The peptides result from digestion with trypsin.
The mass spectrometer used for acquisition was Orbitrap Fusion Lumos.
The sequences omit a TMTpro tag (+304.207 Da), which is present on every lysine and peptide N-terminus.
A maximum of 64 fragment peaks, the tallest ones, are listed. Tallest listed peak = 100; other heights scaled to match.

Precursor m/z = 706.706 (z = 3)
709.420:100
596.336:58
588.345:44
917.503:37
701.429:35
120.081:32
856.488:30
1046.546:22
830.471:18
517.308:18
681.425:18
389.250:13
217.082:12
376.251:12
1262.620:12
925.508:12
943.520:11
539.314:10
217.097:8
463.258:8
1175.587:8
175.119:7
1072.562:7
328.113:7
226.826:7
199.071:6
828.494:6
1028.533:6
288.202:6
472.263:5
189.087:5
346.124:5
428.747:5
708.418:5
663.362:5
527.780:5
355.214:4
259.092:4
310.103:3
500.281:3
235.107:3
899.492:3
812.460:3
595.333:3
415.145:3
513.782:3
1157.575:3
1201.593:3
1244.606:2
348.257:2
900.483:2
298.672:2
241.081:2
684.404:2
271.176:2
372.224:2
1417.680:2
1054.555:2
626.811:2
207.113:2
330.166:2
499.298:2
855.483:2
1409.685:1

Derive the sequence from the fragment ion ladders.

The precursor sits at m/z 706.706 with charge 3+, so the neutral mass is 2117.096 Da.

We read the y series from the C-terminus, starting from water plus a proton (19.018):
y1 175.119: +156.101 = R
y2 288.202: +113.083 = L/I
y3 389.250: +101.048 = T
y4 517.308: +128.058 = Q
y5 588.345: +71.037 = A
y6 701.429: +113.084 = L/I
y7 830.471: +129.042 = E
y8 917.503: +87.032 = S
y9 1046.546: +129.043 = E
y10 1175.587: +129.041 = E
y11 1262.620: +87.033 = S
y12 1409.685: +147.065 = F
MH+ - last y ion: 708.42 = residues not identified by this step

b ions, from the N-terminus, starting at a proton (1.007):
b1 376.251: +375.244 = A with the terminal +304.21
b2 539.314: +163.063 = Y
b3 596.336: +57.022 = G
b4 709.420: +113.084 = L/I
b5 856.488: +147.068 = F
b6 943.520: +87.032 = S
b7 1072.562: +129.042 = E
b8 1201.593: +129.031 = E
b10 1417.680: +216.087 = tentatively C + L/I, or D + T, or E + S, order unknown

The spectrum matches AYGLFSEESELAQTLR, whose calculated mass is 2117.097 Da. The masses do not tell L from I, so that choice is not read from the ladders.

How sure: very high
Labelled peaks: [(175.119, "y1"), (288.202, "y2"), (389.250, "y3"), (517.308, "y4"), (588.345, "y5"), (701.429, "y6"), (830.471, "y7"), (917.503, "y8"), (1046.546, "y9"), (1175.587, "y10"), (1262.620, "y11"), (1409.685, "y12"), (376.251, "b1"), (539.314, "b2"), (596.336, "b3"), (709.420, "b4"), (856.488, "b5"), (943.520, "b6"), (1072.562, "b7"), (1201.593, "b8"), (1417.680, "b10"), (271.176, "y2-NH3"), (372.224, "y3-NH3"), (499.298, "y4-H2O"), (500.281, "y4-NH3"), (684.404, "y6-NH3"), (812.460, "y7-H2O"), (899.492, "y8-H2O"), (900.483, "y8-NH3"), (1028.533, "y9-H2O"), (1157.575, "y10-H2O"), (1244.606, "y11-H2O"), (925.508, "b6-H2O"), (1054.555, "b7-H2O"), (348.257, "a1"), (681.425, "a4"), (828.494, "a5"), (189.087, "SE-CO internal"), (199.071, "SE-H2O internal"), (207.113, "FS-CO internal"), (217.082, "SE internal"), (217.097, "FS-H2O internal"), (235.107, "FS internal"), (241.081, "EE-H2O internal"), (259.092, "EE internal"), (328.113, "SEE-H2O internal"), (330.166, "SEL internal"), (346.124, "SEE internal"), (120.081, "imm F")]